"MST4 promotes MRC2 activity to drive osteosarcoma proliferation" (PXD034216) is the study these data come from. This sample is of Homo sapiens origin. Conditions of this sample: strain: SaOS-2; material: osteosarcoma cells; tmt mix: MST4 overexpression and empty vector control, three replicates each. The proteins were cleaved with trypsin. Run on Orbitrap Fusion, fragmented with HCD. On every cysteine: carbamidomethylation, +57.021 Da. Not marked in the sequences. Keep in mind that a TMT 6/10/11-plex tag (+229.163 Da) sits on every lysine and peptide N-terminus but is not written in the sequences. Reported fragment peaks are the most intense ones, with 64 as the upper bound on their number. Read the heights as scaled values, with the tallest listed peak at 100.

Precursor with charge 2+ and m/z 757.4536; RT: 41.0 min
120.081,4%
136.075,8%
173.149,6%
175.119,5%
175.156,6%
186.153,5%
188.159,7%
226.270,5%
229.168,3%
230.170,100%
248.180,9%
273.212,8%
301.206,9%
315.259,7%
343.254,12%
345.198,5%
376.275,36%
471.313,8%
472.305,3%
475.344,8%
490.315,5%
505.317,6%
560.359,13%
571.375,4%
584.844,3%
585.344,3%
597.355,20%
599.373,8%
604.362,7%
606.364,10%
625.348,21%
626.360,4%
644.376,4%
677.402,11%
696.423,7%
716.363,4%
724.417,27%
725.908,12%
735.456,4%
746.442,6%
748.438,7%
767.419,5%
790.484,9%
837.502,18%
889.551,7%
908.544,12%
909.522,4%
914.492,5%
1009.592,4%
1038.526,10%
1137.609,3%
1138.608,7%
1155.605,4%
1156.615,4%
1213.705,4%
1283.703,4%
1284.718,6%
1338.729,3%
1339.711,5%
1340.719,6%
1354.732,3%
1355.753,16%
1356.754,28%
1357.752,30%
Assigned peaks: 230.170 intact tag | 273.212 a1 | 301.206 b1 | 376.275 y1 | 505.317 y2 | 597.355 a5 | 606.364 y3 | 625.348 b5 | 677.402 y4 | 696.423 a6 | 724.417 b6 | 790.484 y5 | 837.502 b7 | 889.551 y6 | 908.544 b8 | 1009.592 b9 | 1213.705 y10
Top candidate: AAN(-17.03)GVVLATEK
ID confidence: leaning, 70%